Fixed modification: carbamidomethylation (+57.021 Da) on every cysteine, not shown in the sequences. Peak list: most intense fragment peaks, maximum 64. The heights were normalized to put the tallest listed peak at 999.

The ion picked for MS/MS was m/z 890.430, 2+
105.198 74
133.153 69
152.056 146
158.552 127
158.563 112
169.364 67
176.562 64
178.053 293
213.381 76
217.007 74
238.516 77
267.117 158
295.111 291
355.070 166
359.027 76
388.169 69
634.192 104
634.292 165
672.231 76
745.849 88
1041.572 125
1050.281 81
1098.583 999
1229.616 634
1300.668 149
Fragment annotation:
| m/z | ion |
|---|---|
| 267.117 | a2 |
| 295.111 | b2 |
| 745.849 | b14^2 |
| 1041.572 | y10 |
| 1098.583 | y11 |
| 1229.616 | y12 |
| 1300.668 | y13 |
Sequence: YMANAMGPEGVRVNAIS - 0.90
Intensity explained: 56%; Bonds covered: 6 of 16; From protein: Enoyl-[acyl-carrier-protein] reductase [NADH] FabI (fabI, P0AEK5); Protein positions: 172-188; Organism: Escherichia coli; Neutral mass: 1778.845 Da; Cleavage: one end was not made by the enzyme

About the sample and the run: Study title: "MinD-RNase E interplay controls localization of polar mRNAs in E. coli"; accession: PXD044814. The material is from Escherichia coli. Sample conditions: strain: chi1488 (minicell-producing); material: minicells (cell poles); extract: anti-GFP pull-down of MS2-GFP-bound RNA, on-bead tryptic digest. The digestion used trypsin. The experiment used Q Exactive Plus as its mass spectrometer. Where isotope peaks gave a fragment's charge, it was converted to its singly charged m/z.